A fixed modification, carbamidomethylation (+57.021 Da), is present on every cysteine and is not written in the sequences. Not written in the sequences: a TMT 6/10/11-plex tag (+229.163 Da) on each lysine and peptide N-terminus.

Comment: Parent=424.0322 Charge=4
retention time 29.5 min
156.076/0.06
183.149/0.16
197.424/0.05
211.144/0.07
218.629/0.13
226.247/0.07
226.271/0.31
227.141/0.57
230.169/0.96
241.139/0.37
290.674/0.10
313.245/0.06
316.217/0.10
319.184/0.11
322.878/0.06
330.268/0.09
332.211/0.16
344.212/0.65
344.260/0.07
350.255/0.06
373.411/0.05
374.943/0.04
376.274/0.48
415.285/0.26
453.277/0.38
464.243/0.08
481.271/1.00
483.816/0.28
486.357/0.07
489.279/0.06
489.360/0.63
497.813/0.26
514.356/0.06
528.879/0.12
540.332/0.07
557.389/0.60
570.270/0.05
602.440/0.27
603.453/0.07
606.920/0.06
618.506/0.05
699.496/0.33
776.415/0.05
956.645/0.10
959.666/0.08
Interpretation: NHVGKPLLK
Posterior probability: 99%
Modifications: only the fixed ones | Theoretical neutral mass: 1692.1019 Da | Mass error: -1.3 ppm | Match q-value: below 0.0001 | Precursor neutral mass: 1692.100 Da
Peaks accounted for: y1 = 376.27 | y2 = 489.36 | y3 = 602.44 | y4 = 699.50 | y4^2 = 350.26 | y5^2 = 528.88 | y6^2 = 557.39 | y7^2 = 606.92 | b1 = 344.21 | b2 = 481.27 | b2^2 = 241.14 | b3^2 = 290.67 | b4^2 = 319.18 | b5^2 = 497.81 | b5^3 = 332.21 | b2-NH3 = 464.24 | a1 = 316.22 | a2 = 453.28 | PL-CO internal = 183.15 | PL internal = 211.14 | GK internal = 415.29 | VGK internal = 514.36 | cleaved tag = 230.17

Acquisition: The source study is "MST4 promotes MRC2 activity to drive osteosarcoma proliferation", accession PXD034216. This one is from Homo sapiens. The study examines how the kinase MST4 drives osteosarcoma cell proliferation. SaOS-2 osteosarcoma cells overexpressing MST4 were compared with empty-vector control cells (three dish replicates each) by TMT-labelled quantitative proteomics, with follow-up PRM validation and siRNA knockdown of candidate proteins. The sample: strain: SaOS-2; material: osteosarcoma cells; tmt mix: MST4 overexpression and empty vector control, three replicates each. Digestion protease: trypsin. Note that the data were acquired on Orbitrap Fusion with HCD fragmentation.